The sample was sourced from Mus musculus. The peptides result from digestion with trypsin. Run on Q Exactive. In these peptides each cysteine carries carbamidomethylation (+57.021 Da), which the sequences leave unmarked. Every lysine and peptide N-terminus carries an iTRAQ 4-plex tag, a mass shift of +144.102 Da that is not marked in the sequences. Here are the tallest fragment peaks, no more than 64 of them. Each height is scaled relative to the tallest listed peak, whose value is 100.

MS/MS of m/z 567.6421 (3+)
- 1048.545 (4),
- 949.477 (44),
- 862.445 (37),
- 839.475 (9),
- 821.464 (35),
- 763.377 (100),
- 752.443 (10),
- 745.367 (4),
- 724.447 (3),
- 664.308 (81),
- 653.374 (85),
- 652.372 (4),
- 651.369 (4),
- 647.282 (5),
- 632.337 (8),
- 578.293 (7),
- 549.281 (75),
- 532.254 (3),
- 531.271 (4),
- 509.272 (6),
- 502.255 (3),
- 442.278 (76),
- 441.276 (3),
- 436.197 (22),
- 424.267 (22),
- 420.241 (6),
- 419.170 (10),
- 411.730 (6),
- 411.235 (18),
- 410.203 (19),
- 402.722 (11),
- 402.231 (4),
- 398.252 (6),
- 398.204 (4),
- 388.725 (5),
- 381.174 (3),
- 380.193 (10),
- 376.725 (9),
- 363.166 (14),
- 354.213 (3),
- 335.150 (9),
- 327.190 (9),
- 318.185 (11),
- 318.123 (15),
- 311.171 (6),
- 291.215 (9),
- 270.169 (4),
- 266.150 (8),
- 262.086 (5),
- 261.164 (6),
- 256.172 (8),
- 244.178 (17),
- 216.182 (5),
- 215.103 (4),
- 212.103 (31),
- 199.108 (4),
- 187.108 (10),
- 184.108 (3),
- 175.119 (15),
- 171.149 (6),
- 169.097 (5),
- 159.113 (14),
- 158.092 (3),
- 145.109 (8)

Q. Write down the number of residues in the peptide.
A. A total of 14 residues.

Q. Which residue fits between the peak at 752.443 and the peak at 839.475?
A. Gap: 87.032 | Match: serine (S) | Residue mass: 87.032

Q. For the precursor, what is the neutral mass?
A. M = (m/z − 1.00728) × 3 = 1699.904 Da.

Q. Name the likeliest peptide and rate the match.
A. VPTPNVSVVDLTCR (0.99)

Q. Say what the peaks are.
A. 175.119 = y1, 335.150 = y2, 436.197 = y3, 549.281 = y4, 664.308 = y5, 763.377 = y6, 862.445 = y7, 949.477 = y8, 1048.545 = y9, 244.178 = b1, 442.278 = b3, 653.374 = b5, 752.443 = b6, 839.475 = b7, 158.092 = y1-NH3, 318.123 = y2-NH3, 419.170 = y3-NH3, 531.271 = y4-H2O, 532.254 = y4-NH3, 647.282 = y5-NH3, 745.367 = y6-H2O, 424.267 = b3-H2O, 821.464 = b7-H2O, 216.182 = a1, 724.447 = a6, 159.113 = VS-CO internal, 169.097 = VS-H2O internal, 184.108 = PN-CO internal, 187.108 = VS internal, 199.108 = PT internal, 212.103 = PN internal, 215.103 = VD internal, 262.086 = TC internal, 311.171 = PNV internal, 398.204 = PNVS internal, 410.203 = PTPN internal, 509.272 = PTPNV internal, 145.109 = tag ion

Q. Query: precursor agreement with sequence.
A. -0.2 ppm, based on a calculated m/z of 567.6422.

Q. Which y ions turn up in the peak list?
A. y1, y2, y3, y4, y5, y6, y7, y8 and y9.